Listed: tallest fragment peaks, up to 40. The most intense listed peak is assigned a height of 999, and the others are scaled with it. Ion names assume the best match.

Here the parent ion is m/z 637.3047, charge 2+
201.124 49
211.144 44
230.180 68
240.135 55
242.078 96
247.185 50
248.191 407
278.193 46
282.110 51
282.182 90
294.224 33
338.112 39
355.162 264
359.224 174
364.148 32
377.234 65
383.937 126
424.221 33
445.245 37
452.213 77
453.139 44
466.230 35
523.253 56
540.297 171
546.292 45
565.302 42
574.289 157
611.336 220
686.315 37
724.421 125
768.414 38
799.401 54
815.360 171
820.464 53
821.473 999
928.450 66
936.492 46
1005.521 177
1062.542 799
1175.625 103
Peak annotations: y2 (248.191) | y3 (377.234) | y4 (540.297) | y5 (611.336) | y6 (724.421) | y7 (821.473) | y8 (936.492) | b3 (338.112) | b4 (453.139) | y2-H2O (230.180) | y3-H2O (359.224) | y9-H3PO4 (1005.521) | y10-H3PO4 (1062.542) | b3-H3PO4 (240.135) | b4-H3PO4 (355.162) | b5-H3PO4 (452.213) | b6-H3PO4 (565.302) | b8-H3PO4 (799.401) | b9-H3PO4 (928.450) | PL internal (211.144) | PLA internal (282.182) | PLAY internal (445.245) | PLAYE internal (574.289)
Top hit: IGS[+79.9663]DPLAYEPK[+4.0251]
Match probability: 99%
Modified residues: phosphorylation on S3 and a SILAC label on K11 | Molecular formula: C54H81[2H]4N12O21P | Theoretical neutral mass: 1272.5941 Da | Matched intensity: 80% | Cleavages seen: 7 of 10 | Protein's organism: Homo sapiens | Observed mass: 1272.595 Da

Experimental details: Derived from Homo sapiens. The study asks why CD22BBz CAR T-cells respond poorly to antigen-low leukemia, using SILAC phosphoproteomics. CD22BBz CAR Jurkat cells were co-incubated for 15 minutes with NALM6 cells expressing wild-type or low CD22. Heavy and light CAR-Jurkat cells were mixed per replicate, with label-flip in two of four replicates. The proteins were cleaved with trypsin. Instrument for these spectra: Q Exactive HF-X. Peaks come from MaxQuant's processed lists, in which most multiply charged fragments are given as 1+.